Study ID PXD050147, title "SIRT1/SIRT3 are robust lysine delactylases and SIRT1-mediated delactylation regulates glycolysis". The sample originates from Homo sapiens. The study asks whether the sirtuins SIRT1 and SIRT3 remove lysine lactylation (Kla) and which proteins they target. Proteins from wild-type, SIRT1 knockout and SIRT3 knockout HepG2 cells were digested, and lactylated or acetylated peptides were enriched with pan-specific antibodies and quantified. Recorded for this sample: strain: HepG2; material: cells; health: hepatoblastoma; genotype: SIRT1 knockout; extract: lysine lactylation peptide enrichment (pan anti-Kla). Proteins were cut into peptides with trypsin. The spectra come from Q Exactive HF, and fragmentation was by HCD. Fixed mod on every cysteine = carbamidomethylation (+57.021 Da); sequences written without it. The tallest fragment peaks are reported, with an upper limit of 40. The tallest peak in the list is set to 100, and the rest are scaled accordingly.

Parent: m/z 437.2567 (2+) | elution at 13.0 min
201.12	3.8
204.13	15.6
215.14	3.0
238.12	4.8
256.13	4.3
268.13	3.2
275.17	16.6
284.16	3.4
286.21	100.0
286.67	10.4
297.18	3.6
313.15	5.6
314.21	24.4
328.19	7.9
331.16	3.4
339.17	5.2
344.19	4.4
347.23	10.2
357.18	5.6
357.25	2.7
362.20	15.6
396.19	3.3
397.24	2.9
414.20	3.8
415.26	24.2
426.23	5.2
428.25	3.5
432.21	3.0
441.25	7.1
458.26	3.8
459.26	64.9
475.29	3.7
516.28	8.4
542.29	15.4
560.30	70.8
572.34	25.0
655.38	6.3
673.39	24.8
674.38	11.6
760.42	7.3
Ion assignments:
y2	204.13
int LT	215.14
int PSA-H2O	238.12
int PSA	256.13
y3	275.17
a2	286.21
b2-NH3	297.18
int PSAG	313.15
b2	314.21
y7-H2O²⁺	328.19
y4-H2O	344.19
int TPSA	357.18
y4	362.20
b3-H2O	397.24
b3	415.26
precursor-H2O²⁺	428.25
y5-H2O	441.25
y5	459.26
y6-H2O	542.29
y6	560.30
y7-H2O	655.38
y7	673.39
Best hit: K(lac)LTPSAGK
P(correct): 75%